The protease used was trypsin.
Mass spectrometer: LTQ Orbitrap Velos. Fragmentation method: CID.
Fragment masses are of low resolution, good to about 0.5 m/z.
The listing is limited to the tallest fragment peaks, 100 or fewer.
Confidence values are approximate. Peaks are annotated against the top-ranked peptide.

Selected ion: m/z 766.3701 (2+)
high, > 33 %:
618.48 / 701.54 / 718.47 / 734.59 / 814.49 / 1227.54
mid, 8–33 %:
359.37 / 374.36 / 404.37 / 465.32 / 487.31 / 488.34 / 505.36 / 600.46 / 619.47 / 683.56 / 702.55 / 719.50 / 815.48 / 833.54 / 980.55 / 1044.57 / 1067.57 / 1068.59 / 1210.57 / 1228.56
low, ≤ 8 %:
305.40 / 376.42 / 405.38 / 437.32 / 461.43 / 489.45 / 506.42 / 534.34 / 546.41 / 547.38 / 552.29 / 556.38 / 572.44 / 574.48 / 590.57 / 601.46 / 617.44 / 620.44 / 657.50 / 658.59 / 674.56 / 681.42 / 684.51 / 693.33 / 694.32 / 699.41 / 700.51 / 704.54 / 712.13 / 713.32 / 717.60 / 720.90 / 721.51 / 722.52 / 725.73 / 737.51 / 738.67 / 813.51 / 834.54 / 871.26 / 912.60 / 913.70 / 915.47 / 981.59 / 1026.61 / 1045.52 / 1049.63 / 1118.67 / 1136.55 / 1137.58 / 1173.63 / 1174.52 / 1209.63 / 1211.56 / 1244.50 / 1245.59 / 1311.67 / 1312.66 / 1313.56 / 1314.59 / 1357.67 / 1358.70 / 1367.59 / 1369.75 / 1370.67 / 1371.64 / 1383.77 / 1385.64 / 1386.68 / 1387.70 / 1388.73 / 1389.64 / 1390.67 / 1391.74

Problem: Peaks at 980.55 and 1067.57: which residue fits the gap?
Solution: The match is serine (S): gap 87.02, residue mass 87.03.

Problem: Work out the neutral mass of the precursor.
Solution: That works out to 1530.726 Da: (m/z − 1.00728) × 2.

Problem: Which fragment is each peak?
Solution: 359.37 -> y3 | 437.32 -> a1 | 465.32 -> b1 | 488.34 -> y4 | 489.45 -> y4 13C | 552.29 -> b2 | 600.46 -> y5-NH3 | 601.46 -> y5-NH3 13C | 617.44 -> y5 | 681.42 -> b3-H2O | 699.41 -> b3 | 718.47 -> y6 | 719.50 -> y6 13C | 814.49 -> b4 | 833.54 -> y7 | 834.54 -> y7 13C | 915.47 -> b5 | 980.55 -> y8 | 981.59 -> y8 13C | 1026.61 -> b6-H2O | 1044.57 -> b6 | 1045.52 -> b6 13C | 1049.63 -> y9-H2O | 1067.57 -> y9 | 1068.59 -> y9 13C | 1173.63 -> b7 | 1174.52 -> b7 13C | 1357.67 -> b9 | 1358.70 -> b9 13C

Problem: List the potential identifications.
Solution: (itraq8)-C(cam)SFDTEEALR, confident, 99%

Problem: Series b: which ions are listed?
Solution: b1, b2, b3, b4, b5, b6, b7 and b9.

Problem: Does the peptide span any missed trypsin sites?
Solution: No, none.

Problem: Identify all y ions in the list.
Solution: y3, y4, y5, y6, y7, y8 and y9.